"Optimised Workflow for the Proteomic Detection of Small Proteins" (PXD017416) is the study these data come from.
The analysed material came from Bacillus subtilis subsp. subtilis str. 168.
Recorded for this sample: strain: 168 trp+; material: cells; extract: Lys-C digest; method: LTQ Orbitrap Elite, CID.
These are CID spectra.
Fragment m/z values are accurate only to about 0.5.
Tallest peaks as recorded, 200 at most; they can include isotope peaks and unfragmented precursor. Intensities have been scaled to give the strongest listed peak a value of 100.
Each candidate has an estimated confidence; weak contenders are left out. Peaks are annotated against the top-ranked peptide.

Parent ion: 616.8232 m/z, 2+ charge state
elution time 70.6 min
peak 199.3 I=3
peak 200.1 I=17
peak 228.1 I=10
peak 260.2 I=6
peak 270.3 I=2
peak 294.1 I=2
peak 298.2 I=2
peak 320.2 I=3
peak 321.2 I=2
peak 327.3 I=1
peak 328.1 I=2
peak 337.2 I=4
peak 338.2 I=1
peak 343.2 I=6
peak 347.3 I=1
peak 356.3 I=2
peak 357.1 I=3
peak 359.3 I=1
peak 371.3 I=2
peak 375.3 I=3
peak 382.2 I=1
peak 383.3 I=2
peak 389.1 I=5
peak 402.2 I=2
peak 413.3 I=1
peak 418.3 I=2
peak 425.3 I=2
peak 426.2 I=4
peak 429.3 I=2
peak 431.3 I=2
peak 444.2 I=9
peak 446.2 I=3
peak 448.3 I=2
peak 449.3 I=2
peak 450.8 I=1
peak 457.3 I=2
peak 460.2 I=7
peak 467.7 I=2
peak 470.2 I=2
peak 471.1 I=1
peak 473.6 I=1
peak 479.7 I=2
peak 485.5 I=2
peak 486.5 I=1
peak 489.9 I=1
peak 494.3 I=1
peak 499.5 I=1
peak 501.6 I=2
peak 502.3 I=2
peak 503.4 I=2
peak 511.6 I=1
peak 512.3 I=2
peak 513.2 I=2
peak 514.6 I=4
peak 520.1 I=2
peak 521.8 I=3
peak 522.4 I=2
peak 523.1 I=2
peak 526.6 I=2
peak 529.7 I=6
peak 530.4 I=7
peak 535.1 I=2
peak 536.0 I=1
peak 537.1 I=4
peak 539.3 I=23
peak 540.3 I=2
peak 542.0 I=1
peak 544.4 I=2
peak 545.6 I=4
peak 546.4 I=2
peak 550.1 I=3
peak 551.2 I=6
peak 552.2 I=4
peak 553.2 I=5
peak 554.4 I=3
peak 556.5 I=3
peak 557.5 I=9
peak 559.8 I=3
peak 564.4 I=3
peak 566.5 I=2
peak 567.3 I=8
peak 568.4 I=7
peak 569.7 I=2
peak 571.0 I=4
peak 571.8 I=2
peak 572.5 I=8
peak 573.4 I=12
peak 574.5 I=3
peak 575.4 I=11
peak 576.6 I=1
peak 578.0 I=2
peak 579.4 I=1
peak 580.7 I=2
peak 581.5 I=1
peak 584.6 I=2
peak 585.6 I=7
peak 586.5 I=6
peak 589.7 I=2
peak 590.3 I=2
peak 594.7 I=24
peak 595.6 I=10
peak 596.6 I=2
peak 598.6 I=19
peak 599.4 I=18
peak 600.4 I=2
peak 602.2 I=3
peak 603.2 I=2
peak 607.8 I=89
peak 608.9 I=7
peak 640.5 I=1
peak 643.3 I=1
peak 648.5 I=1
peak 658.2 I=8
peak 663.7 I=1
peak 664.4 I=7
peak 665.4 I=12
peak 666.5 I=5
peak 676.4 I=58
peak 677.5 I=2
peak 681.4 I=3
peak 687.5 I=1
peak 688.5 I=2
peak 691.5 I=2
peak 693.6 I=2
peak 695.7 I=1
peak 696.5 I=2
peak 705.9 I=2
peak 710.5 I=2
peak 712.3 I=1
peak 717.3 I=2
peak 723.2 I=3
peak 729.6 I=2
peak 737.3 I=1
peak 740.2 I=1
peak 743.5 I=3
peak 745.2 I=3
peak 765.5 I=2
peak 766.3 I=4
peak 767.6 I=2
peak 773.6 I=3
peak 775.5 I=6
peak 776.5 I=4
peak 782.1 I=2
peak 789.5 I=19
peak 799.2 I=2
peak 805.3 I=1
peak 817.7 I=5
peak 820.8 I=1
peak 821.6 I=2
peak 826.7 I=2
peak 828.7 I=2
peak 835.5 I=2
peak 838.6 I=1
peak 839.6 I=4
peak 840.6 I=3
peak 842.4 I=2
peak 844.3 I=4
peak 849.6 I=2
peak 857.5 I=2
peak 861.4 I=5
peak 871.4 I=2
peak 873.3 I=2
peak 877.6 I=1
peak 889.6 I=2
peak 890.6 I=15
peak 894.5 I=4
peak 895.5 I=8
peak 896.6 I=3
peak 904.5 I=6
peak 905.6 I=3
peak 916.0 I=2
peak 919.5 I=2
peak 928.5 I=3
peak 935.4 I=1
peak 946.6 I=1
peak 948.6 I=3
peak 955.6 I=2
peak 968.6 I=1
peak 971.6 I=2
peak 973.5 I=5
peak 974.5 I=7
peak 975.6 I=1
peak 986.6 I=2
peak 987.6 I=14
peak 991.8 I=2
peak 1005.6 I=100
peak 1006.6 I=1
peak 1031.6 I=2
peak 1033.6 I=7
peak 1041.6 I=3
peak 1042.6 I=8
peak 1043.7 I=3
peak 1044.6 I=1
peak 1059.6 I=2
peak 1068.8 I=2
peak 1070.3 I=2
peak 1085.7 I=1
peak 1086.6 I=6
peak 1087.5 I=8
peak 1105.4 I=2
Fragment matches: 1005.6 -> y9; 607.8 -> parent-H2O++; 676.4 -> y6; 539.3 -> b5-H2O; 789.5 -> y7; 200.1 -> a2; 890.6 -> y8; 987.6 -> y9-H2O; 575.4 -> y5; 228.1 -> b2; 444.2 -> b4; 557.5 -> b5; 260.2 -> y2; 343.2 -> b3; 1086.6 -> b10; 973.5 -> b9; 426.2 -> b4-H2O; 677.5 -> y6 isotope; 540.3 -> b5-H2O isotope; 371.3 -> y3-H2O; 1006.6 -> y9 isotope
What it could be: {"(+57.02)-GIDTITDAEIK": "85%", "anything else": "15%"}
Mods: carbamidomethylation on the N-terminus
Chemical formula: C52H89N13O21
Precursor error: +1.8 ppm
Protein match: Uncharacterized protein YqaP (yqaP, P45913)
Neutral mass: 1231.632 Da